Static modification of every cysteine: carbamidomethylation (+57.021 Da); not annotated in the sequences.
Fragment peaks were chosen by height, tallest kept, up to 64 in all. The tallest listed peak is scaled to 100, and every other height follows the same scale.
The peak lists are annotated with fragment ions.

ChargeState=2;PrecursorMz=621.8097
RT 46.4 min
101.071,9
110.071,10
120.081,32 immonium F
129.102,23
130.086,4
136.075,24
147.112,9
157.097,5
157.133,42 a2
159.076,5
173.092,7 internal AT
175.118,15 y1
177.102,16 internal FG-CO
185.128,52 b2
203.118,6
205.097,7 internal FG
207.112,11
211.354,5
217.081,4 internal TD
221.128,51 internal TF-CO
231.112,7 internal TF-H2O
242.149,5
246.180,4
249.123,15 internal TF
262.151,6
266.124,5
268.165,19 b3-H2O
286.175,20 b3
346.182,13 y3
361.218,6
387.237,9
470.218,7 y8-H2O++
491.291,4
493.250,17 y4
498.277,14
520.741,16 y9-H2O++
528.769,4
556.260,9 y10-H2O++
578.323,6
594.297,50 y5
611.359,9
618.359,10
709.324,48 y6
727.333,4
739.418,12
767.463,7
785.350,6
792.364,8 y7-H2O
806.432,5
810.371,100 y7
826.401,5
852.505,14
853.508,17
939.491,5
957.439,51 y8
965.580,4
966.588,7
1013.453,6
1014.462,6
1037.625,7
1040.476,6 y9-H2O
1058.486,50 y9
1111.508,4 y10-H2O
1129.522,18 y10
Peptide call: LATFTDTFGNR
Estimated probability: 99%
Mods: none
Elemental formula: C55H83N15O18
Precursor error: +0.6 ppm
Bond coverage: 9 of 10
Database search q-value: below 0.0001
Source protein: Carboxypeptidase Q (LOC116289924, A0A6P8H8F7)
Location: 72-82
Observed mass: 1241.605 Da

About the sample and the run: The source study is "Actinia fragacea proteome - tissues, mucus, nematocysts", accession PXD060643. Sample source (organism): Actinia fragacea. Recorded for this sample: material: nematocysts; extract: SDT buffer protein extract, trypsin digest. Digestion of the proteins employed trypsin. These spectra were measured on Q Exactive HF.